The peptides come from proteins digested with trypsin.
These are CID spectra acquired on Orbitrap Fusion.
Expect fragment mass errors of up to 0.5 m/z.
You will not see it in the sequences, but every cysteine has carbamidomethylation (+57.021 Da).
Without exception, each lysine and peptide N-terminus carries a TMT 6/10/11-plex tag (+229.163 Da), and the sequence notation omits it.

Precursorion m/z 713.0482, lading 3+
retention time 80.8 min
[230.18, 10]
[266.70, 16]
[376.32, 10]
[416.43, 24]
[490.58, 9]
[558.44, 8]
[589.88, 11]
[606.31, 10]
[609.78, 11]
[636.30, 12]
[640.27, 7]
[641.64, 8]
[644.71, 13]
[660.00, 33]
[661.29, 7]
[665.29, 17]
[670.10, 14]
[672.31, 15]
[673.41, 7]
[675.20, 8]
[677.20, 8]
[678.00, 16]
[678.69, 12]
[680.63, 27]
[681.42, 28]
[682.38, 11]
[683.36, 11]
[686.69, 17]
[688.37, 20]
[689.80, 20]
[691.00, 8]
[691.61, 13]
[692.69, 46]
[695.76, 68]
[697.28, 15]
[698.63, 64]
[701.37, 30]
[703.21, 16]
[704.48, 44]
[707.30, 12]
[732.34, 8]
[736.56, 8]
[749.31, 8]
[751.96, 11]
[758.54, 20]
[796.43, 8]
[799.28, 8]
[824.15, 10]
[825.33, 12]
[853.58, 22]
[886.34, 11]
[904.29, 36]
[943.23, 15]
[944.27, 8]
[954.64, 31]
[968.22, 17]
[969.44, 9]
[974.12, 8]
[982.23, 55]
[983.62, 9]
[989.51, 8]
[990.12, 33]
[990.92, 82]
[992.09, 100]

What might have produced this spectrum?
TTGFYSGFSEVAEKR (prob. 0.99)

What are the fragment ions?
266.70 y(2) 2+
416.43 y(5) 2+
636.30 b(4)
670.10 y(10) 2+
707.30 p-H2O 3+
732.34 y(4)
799.28 b(5)
825.33 y(12) 2+
853.58 y(13) 2+
886.34 b(6)
904.29 y(14) 2+
982.23 b(14) 2+